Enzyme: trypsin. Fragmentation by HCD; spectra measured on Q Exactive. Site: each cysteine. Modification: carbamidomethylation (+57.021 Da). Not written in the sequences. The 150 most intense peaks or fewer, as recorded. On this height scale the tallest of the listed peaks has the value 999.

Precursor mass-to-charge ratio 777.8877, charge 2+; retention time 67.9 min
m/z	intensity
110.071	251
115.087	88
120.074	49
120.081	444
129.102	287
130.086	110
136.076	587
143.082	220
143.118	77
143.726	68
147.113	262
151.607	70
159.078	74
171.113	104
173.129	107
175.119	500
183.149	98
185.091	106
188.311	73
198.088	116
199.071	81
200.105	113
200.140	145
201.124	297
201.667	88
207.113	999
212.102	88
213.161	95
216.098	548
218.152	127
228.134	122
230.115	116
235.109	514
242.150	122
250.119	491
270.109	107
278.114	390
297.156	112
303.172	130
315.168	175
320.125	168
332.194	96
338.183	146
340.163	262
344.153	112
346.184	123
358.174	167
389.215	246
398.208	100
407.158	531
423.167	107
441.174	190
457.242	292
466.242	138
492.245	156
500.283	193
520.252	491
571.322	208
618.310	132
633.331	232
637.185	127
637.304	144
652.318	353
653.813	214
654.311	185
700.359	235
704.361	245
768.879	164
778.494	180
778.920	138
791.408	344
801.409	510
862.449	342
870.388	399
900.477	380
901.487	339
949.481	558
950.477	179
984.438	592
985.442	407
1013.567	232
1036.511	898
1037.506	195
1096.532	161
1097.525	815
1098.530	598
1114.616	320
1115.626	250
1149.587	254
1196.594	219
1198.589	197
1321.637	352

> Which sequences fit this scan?
1. NYYTIVTEAPLDR (fairly confident, 90%)

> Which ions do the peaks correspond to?
175.12: y1 | 500.28: y4 | 571.32: y5 | 700.36: y6 | 801.41: y7 | 900.48: y8 | 1013.57: y9 | 1114.62: y10 | 278.11: b2 | 441.17: b3 | 423.17: b3-H2O | 637.30: b5-H2O | 250.12: a2 | 768.88: parent-H2O^2 | 136.08: Imm-Y | 901.49: y8+i | 1115.63: y10+i
Probable second peptide in the scan: AASQVLNSMWQYR [z=2] - 143.08: b2 | 230.12: b3 | 338.18: y2 | 358.17: b4 | 457.24: b5 | 466.24: y3 | 652.32: y4 | 870.39: y6 | 984.44: y7 | 1097.53: y8 | 1196.59: y9